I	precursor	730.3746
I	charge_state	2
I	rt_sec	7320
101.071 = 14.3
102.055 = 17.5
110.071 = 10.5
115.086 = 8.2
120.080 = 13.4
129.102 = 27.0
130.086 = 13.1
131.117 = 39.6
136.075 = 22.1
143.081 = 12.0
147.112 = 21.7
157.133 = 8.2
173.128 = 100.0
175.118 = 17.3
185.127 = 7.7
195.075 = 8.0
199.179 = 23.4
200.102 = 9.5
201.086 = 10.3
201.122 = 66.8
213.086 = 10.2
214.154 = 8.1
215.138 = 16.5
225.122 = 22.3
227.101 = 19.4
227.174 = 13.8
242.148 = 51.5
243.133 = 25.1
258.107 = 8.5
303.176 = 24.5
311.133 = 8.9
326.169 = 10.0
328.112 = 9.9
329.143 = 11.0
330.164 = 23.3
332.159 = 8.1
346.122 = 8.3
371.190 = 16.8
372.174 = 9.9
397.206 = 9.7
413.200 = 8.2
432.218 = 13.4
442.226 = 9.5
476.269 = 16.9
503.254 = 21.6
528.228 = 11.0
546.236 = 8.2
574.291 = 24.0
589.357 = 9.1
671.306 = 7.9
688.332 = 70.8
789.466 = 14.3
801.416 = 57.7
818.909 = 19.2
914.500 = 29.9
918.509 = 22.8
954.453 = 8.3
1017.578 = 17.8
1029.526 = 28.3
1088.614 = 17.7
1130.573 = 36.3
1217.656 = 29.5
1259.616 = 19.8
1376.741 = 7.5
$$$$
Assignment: SLETDLLNAAEQR (0.99)
PTMs: none; Formula: C60H102N18O24; Intensity explained: 61%; Taxon: Sparus aurata; Stretches of unproven order: S1-L2
Peak assignments:
- 175.118: y1
- 303.176: y2
- 432.218: y3
- 503.254: y4
- 574.291: y5
- 688.332: y6
- 801.416: y7
- 914.500: y8
- 1029.526: y9
- 1130.573: y10
- 1259.616: y11
- 201.122: b2
- 330.164: b3
- 546.236: b5
- 671.306: y6-NH3
- 413.200: b4-H2O
- 528.228: b5-H2O
- 173.128: a2
- 115.086: int AA-CO
- 143.081: int AA
- 199.179: int LL-CO
- 201.086: int AE
- 215.138: int LE-CO
- 225.122: int LE-H2O
- 227.174: int LL
- 243.133: int LE
- 258.107: int EQ
- 311.133: int AEQ-H2O
- 328.112: int ETD-H2O
- 329.143: int AEQ
- 346.122: int ETD
- 101.071: immonium Q
- 102.055: immonium E
Further peaks fit a co-eluting peptide: LQEAVESLLSLEK, charge 2, m/z 729.91; its peaks: y1 147.112, b2 242.148, b3 371.190, b4 442.226, y4 476.269, y7 789.466, y8 918.509, y9 1017.578, y10 1088.614, y11 1217.656

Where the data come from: The sample derives from Sparus aurata. Peptides were generated by digestion with trypsin. The instrument in this experiment was Q Exactive.